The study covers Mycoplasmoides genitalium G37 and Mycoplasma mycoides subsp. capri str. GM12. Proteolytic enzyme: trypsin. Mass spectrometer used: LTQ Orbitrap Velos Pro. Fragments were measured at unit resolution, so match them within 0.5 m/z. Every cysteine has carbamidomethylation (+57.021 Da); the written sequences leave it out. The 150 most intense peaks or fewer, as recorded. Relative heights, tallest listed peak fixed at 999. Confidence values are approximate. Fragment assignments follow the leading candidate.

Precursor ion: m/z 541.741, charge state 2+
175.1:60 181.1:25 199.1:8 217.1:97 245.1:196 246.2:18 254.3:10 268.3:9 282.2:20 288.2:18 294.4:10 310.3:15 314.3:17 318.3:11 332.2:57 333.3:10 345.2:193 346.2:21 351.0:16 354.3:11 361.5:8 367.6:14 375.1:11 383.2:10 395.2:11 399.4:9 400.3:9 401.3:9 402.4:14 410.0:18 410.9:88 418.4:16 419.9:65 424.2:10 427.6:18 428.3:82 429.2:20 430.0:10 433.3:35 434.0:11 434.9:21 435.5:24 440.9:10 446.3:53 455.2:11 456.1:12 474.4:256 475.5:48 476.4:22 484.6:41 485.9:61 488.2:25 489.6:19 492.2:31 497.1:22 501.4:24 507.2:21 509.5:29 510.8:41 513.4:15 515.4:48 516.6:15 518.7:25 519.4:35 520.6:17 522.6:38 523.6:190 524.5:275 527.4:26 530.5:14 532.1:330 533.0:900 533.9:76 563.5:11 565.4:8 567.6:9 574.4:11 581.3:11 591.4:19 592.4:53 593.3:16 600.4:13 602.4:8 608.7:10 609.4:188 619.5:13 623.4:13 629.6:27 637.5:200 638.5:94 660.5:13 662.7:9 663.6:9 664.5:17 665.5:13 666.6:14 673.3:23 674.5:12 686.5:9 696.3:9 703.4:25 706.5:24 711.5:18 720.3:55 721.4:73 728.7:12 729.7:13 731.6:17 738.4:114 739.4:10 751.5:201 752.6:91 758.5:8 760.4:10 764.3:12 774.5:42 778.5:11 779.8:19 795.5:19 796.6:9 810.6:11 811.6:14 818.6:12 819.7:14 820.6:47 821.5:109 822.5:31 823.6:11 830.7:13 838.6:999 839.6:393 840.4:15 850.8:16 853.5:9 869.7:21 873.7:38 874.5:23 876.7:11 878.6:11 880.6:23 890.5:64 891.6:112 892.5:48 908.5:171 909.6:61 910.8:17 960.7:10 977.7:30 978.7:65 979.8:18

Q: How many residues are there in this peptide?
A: 9 amino acid residues.

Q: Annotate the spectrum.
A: 175.1 (y1) | 217.1 (a2) | 245.1 (b2) | 332.2 (b3) | 345.2 (y3) | 410.9 (y7-H2O^2) | 428.3 (b4-H2O) | 446.3 (b4) | 474.4 (y4) | 475.5 (y4+i) | 533.0 (prec-H2O^2) | 592.4 (b5-NH3) | 593.3 (b5-NH3+i) | 609.4 (b5) | 637.5 (y5) | 638.5 (y5+i) | 720.3 (b6-H2O) | 721.4 (b6-NH3) | 738.4 (b6) | 739.4 (b6+i) | 751.5 (y6) | 752.6 (y6+i) | 820.6 (y7-H2O) | 821.5 (y7-NH3) | 822.5 (y7-NH3+i) | 838.6 (y7) | 839.6 (y7+i) | 890.5 (b8-H2O) | 908.5 (b8) | 909.6 (b8+i)

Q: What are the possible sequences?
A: DESNYEGIR
ID confidence: 99%